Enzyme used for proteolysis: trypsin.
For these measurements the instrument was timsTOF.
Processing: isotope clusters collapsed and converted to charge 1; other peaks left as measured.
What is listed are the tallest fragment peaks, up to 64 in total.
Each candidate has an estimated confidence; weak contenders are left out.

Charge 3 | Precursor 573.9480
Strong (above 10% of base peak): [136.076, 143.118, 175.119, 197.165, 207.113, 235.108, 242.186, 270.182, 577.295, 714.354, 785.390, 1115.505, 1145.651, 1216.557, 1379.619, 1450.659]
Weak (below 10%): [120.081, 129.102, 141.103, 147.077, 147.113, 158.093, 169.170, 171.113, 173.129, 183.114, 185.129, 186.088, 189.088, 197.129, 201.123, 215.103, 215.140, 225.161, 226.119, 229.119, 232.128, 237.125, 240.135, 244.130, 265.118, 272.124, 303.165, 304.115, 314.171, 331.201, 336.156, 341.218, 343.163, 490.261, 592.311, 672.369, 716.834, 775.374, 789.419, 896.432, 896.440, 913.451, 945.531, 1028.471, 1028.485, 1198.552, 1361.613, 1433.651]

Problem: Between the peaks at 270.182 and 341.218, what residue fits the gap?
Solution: The gap equals 71.036 and corresponds to alanine (A), which has a residue mass of 71.037.

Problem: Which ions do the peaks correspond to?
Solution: y1 175.119; y4 490.261; y5 577.295; y6 714.354; y7 785.390; y8 913.451; y9 1028.471; y10 1115.505; y11 1216.557; y12 1379.619; y13 1450.659; y14++ 775.374; b1 171.113; b2 270.182; b3 341.218; y1-NH3 158.093; y11-H2O 1198.552; y12-H2O 1361.613; y13-H2O++ 716.834; a1 143.118; a2 242.186; int. TS 189.088; int. VE-CO 201.123; int. AY-CO 207.113; int. VE 229.119; int. AY 235.108; int. YT-CO 237.125; int. YT 265.118; int. TSD 304.115; int. AYT 336.156; imm(Y) 136.076

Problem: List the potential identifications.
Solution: (cam)-LVAYTSDQAHSSVER [85%]

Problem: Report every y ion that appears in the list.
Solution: y1, y4, y5, y6, y7, y8, y9, y10, y11, y12, y13 and y14.

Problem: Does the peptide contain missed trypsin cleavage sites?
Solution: Missed sites: 0.